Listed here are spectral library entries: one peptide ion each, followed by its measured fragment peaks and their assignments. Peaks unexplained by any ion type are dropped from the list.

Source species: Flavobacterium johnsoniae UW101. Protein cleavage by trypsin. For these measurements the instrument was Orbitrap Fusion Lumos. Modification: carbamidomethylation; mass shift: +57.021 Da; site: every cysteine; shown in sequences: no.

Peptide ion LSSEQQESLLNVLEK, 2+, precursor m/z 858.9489
147.112;8842 = y1
183.112;5733 = b2-H2O
201.122;9999 = b2
258.144;9000 = y2-H2O
276.155;6514 = y2
389.237;6103 = y3
488.305;4797 = y4
602.347;5613 = y5
642.350;5765 = y11-NH3^2
715.428;6818 = y6
915.549;8266 = y8
1044.578;5891 = y9
1155.630;5344 = y10-NH3
Match confidence: secure, 99%

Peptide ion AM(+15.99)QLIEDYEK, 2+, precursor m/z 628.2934
129.101;1793 = y1-H2O
130.085;599 = y1-NH3
136.075;9999 = imm(Y)
147.112;2328 = y1
155.080;1740 = b2-CH4SO
214.154;1096 = internal QL-CO
219.079;3454 = b2
242.148;944 = internal QL
243.132;558 = internal IE
245.075;701 = internal ED
258.143;2033 = y2-H2O
276.100;927 = internal M(+15.99)Q
276.154;1800 = y2
283.139;1396 = b3-CH4SO
347.137;3247 = b3
355.232;576 = internal QLI
358.159;1420 = internal IED
389.182;536 = internal M(+15.99)QL
408.139;640 = internal EDY
432.224;504 = a4
439.217;3470 = y3
460.220;1019 = b4
510.253;608 = y8-H2O^2
554.242;2970 = y4
596.295;1179 = prec-CH4SO^2
665.273;1124 = y5-H2O
683.284;4640 = y5
796.368;5829 = y6
909.451;3451 = y7
1019.496;1452 = y8-H2O
1020.484;5100 = y8-NH3
1037.508;3344 = y8
Match confidence: secure, 99%

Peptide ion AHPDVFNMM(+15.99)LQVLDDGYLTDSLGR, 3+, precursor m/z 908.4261
158.091;1467 = y1-NH3
175.118;5624 = y1
201.123;1741 = internal SL
209.102;7397 = b2
229.117;6137 = internal LD
235.118;3423 = internal HP
242.148;1709 = internal LQ
432.255;6742 = y4
520.250;2463 = b5
547.282;2064 = y5
648.326;5004 = y6
761.412;6327 = y7
781.360;6762 = b7
912.398;7236 = b8
981.493;9999 = y9
1059.432;3488 = b9
1060.431;3942 = b9 13C
1096.524;4775 = y10
1097.526;4948 = y10 13C
1172.513;2697 = b10
1211.547;8437 = y11
1324.635;9843 = y12
1423.691;2636 = y13
Match confidence: probable, 95%

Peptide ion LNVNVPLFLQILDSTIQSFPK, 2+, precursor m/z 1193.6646
183.148;1787 = internal PL-CO
186.123;2737 = internal NV-CO
211.107;855 = b2-NH3
211.143;3740 = internal PL
214.118;7626 = internal NV
226.153;989 = y2-H2O
228.133;9999 = b2
242.149;1742 = internal LQ
244.164;4299 = y2
313.187;1413 = internal VNV
327.201;6659 = b3
328.160;2220 = internal NVN
355.233;771 = internal LQI
358.211;5161 = internal PLF
389.217;1494 = internal FLQ
391.232;3056 = y3
417.196;934 = internal LDST
424.217;1391 = b4-NH3
427.229;2624 = internal NVNV
441.244;3994 = b4
471.295;2822 = internal PLFL
478.264;2400 = y4
512.318;929 = a5
523.285;1382 = b5-NH3
540.311;4392 = b5
589.296;1122 = y5-NH3
599.353;6166 = internal PLFLQ
606.322;2495 = y5
712.435;3689 = internal PLFLQI
719.408;1870 = y6
820.453;1566 = y7
907.484;6679 = y8
1022.510;8168 = y9
1135.592;4633 = y10
1248.673;1900 = y11
1359.708;886 = y12-NH3
1376.731;928 = y12
1377.738;1321 = y12 13C
1489.818;1311 = y13
1636.873;1041 = y14
1829.991;957 = y16-NH3
1847.028;2463 = y16
Match confidence: secure, 99%

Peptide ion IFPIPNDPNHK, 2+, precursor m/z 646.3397
120.080;1473 = imm(F)
129.101;703 = y1-H2O
147.112;299 = y1
183.148;5122 = internal PI-CO
211.143;1523 = internal PI
212.102;274 = internal PN
233.164;3022 = a2
245.127;377 = internal FP
261.158;1880 = b2
266.160;223 = y2-H2O
284.171;529 = y2
327.128;953 = internal PND
349.160;450 = internal PNH
358.211;549 = b3
402.192;324 = y7-H2O^2
411.197;2468 = y7^2
477.254;376 = y4-H2O
478.241;410 = y4-NH3
495.265;4113 = y4
516.266;226 = y9^2
538.226;211 = internal PNDPN
610.291;514 = y5
675.279;728 = internal PNDPNH
724.333;606 = y6
803.375;677 = y7-H2O
804.362;944 = y7-NH3
821.385;9999 = y7
934.471;525 = y8
1014.500;346 = y9-NH3
1031.521;2121 = y9
Match confidence: secure, 99%